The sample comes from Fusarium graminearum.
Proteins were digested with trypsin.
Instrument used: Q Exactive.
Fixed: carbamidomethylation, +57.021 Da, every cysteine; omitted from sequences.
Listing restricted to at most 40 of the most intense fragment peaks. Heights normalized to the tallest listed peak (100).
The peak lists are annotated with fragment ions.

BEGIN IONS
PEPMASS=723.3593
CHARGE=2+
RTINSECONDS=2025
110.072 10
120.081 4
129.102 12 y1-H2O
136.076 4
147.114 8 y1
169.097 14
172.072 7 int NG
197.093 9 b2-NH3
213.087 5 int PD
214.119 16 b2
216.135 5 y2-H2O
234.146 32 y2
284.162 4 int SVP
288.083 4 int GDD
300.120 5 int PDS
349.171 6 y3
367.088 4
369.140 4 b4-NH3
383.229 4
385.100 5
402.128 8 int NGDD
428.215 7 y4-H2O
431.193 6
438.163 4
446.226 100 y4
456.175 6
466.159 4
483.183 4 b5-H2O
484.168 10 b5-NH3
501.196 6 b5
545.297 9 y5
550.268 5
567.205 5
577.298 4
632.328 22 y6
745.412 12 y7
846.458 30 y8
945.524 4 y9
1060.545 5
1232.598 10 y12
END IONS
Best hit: VNGDDVTLSVPDSK
Match probability: 0.99
Molecular formula: C60H100N16O25 | Theoretical neutral mass: 1444.7046 Da | Protein match: Uncharacterized protein (FUG_LOCUS18743, A0A4U9EYJ6) | Residues: 1166-1179 | Organism: Gibberella zeae | Precursor neutral mass: 1444.704 Da | Order not shown by the fragments: V1-N2, G3-D5